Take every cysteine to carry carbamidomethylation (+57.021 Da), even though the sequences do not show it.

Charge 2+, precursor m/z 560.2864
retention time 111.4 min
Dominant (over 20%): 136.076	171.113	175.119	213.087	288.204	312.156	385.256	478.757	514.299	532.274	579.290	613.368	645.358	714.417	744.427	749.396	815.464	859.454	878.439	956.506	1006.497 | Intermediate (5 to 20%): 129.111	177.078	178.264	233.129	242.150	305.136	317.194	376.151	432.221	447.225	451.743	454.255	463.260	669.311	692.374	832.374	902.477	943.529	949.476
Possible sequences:
  YPDVIEDIR: 99%
Modifications: none
Chemical formula: C50H78N12O17
Precursor error: -2.3 ppm
Cleavages seen: 7 of 8
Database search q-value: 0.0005
From protein: Acetylornithine aminotransferase (argD, Q2KCV1)
Species: Rhizobium etli
Observed mass: 1118.558 Da
Residues the ladder does not order: E6-D7
Fragment assignments: 136.08 (Y immonium), 175.12 (y1), 213.09 (internal PD), 233.13 (a2), 288.20 (y2), 312.16 (internal PDV), 376.15 (b3), 478.76 (y8^2), 532.27 (y4), 645.36 (y5), 669.31 (internal PDVIED), 744.43 (y6), 832.37 (b7), 859.45 (y7), 956.51 (y8)
Looks chimeric with: LGAEGLFDAAR/2 at m/z 560.29, with 171.11 (b2), 242.15 (b3), 317.19 (y3), 432.22 (y4), 579.29 (y5), 692.37 (y6), 749.40 (y7), 878.44 (y8), 949.48 (y9), 1006.50 (y10)

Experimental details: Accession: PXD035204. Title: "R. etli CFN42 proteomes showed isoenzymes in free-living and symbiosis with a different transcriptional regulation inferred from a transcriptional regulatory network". Taxon: Rhizobium etli CFN 42. The sample: strain: CFN42; material: free-living cells; setting: free-living culture; time: 6 h growth; medium: minimal medium with ammonium chloride and succinate. For digestion, trypsin was used. Spectra were recorded on LTQ using HCD fragmentation.